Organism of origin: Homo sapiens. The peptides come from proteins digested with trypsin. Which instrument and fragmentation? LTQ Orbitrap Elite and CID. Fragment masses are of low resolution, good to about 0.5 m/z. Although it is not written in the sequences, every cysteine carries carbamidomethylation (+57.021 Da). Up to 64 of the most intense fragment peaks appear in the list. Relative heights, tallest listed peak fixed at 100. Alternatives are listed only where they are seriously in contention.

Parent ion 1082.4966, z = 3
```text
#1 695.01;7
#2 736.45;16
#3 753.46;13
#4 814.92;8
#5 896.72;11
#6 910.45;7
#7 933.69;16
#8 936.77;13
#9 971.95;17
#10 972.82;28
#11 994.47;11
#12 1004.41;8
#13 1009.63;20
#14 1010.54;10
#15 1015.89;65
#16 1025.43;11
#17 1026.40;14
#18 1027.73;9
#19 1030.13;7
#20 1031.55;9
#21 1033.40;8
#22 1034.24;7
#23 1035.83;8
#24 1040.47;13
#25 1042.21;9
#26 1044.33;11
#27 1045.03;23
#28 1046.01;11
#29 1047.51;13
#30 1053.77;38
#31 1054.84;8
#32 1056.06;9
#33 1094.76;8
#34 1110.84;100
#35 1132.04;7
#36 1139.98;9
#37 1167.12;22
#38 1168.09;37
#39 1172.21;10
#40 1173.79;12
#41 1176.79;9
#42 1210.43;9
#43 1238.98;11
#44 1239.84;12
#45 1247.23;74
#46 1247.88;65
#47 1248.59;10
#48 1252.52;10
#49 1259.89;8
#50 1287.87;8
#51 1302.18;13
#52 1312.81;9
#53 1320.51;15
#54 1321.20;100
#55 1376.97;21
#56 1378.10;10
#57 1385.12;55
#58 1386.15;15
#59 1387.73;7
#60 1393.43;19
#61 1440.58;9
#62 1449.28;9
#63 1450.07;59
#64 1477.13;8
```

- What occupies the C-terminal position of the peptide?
  It is lysine (K).

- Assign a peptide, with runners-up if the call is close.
  NSFEQFCINYANEQLQYYFNQHIFK [very strong]

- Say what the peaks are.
  933.69 y(7) | 1259.89 y(9) | 1387.73 y(10) | 814.92 y(12)^2+ | 936.77 y(14)^2+ | 971.95 y(15)^2+ | 1053.77 y(16)^2+ | 1110.84 y(17)^2+ | 1167.12 y(18)^2+ | 1247.23 y(19)^2+ | 1385.12 y(21)^2+ | 1449.28 y(22)^2+ | 1015.89 y(23)^3+ | 753.46 b(6) | 1026.40 b(8) | 1287.87 b(20)^2+ | 1477.13 b(23)^2+

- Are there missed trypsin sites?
  The peptide contains none.

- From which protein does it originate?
  Unconventional myosin-IXb (MYO9B, Q13459), residues 530 to 554.